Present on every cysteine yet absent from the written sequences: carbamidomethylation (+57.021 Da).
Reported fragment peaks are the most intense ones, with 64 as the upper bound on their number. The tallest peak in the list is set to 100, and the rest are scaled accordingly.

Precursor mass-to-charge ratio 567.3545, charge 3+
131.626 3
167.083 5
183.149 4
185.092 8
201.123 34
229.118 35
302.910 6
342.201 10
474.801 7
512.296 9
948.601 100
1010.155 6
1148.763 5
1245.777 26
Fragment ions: [(512.296, "y4"), (948.601, "y8"), (474.801, "y8^2+"), (1245.777, "y11"), (229.118, "b2"), (342.201, "b3"), (201.123, "a2"), (167.083, "int(PS-H2O)"), (185.092, "int(PS)")]
Assignment: DLLIPSLPLLISHIR
Match probability: 90%
Modified residues: none
Elemental formula: C80H138N20O20
Calculated mass: 1699.0396 Da
Error: +1.2 ppm
Share of listed intensity explained: 90%
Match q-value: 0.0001
Species: Trichoplusia ni
Observed mass: 1699.042 Da

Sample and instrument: Species listed for the study: Spodoptera frugiperda and Trichoplusia ni. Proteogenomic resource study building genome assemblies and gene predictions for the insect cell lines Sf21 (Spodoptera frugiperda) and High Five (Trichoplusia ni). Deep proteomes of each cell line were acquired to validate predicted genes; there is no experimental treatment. Sample conditions: strain: High Five; material: cells; extract: tryptic peptides, high pH reversed-phase prefractionated; method: MaxQuant Andromeda peak list, HCD FTMS. Digest: trypsin. Fragment m/z values are singly charged equivalents where a charge could be assigned, and as recorded otherwise.